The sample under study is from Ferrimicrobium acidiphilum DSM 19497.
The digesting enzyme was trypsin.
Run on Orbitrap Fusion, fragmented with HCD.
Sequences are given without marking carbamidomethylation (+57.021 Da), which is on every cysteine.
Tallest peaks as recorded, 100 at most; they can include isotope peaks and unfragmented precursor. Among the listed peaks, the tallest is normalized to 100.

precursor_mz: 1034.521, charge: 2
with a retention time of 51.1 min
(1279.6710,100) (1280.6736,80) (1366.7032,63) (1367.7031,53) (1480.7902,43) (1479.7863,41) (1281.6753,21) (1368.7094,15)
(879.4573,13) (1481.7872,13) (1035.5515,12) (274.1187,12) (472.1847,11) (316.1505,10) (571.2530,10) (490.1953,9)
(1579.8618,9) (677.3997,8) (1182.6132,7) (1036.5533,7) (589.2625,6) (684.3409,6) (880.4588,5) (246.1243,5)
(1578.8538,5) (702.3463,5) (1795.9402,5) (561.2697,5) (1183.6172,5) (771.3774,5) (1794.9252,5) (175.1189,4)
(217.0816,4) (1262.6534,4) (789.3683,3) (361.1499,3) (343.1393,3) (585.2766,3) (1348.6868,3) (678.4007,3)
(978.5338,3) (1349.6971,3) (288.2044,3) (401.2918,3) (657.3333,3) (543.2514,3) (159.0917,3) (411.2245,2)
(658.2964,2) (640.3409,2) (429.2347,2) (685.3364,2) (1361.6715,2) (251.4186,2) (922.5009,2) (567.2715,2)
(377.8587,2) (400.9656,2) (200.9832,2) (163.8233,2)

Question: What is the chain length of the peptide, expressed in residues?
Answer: It contains 18 residues.

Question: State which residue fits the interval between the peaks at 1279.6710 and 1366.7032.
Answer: Measured gap 87.0322 versus residue mass 87.0320: a match to serine (S).

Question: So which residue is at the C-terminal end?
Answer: Arginine (R).

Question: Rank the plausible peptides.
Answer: SWSEVLSPFGVSDFELIR (confidence 99%)

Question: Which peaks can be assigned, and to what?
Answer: 175.1189: y1, 288.2044: y2, 401.2918: y3, 677.3997: y5, 879.4573: y7, 978.5338: y8, 1182.6132: y10, 1279.6710: y11, 640.3409: y11++, 1366.7032: y12, 1479.7863: y13, 1578.8538: y14, 1794.9252: y16, 274.1187: b2, 361.1499: b3, 490.1953: b4, 589.2625: b5, 702.3463: b6, 1262.6534: y11-NH3, 1348.6868: y12-H2O, 343.1393: b3-H2O, 472.1847: b4-H2O, 571.2530: b5-H2O, 684.3409: b6-H2O, 246.1243: a2, 561.2697: a5, 217.0816: int SE, 316.1505: int SEV, 429.2347: int SEVL, 159.0917: immonium W, 678.4007: y5 M+1, 880.4588: y7 M+1, 1183.6172: y10 M+1, 1280.6736: y11 M+1, 1281.6753: y11 M+2, 1349.6971: y12-H2O M+1, 1367.7031: y12 M+1, 1368.7094: y12 M+2, 1480.7902: y13 M+1, 1481.7872: y13 M+2, 1579.8618: y14 M+1, 1795.9402: y16 M+1

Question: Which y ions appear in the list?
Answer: y1, y2, y3, y5, y7, y8, y10, y11, y12, y13, y14 and y16.

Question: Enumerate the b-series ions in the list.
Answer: b2, b3, b4, b5 and b6.

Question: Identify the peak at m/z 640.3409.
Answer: That peak, m/z 640.3409, is y11++: the last 11 residues (PFGVSDFELIR), charge 2+.